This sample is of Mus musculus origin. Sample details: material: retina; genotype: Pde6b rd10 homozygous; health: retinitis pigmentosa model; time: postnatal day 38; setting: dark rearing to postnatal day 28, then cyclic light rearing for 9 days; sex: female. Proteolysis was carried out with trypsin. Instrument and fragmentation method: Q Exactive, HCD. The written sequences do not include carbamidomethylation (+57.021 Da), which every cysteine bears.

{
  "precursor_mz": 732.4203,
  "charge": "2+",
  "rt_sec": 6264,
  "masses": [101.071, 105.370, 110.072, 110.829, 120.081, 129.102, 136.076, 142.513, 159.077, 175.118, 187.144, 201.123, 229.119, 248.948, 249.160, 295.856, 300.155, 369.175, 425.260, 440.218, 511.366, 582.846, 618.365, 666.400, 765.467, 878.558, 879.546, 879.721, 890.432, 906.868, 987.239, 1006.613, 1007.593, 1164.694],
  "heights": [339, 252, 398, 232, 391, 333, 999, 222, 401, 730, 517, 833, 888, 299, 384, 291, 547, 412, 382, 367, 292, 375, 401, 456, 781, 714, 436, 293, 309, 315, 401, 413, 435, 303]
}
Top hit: DLASAQLVQILHR, 0.99
PTMs: none
Calculated mass: 1462.8256 Da
Mass error: +0.3 ppm
Share of listed intensity explained: 58%
Cleavages seen: 8 of 12
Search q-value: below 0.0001
Stretches of unproven order: D1-L2, S4-A5, Q9-I10, L11-H12
Peak labels: [(101.071, "imm Q"), (110.072, "imm H"), (159.077, "int. AS"), (175.118, "y1+"), (201.123, "a2+"), (229.119, "b2+"), (300.155, "b3+"), (369.175, "b4-H2O+"), (425.260, "y3+"), (440.218, "b5-H2O+"), (582.846, "y10++"), (618.365, "y11++"), (666.400, "y5+"), (765.467, "y6+"), (878.558, "y7+"), (1006.613, "y8+"), (1164.694, "y10+")]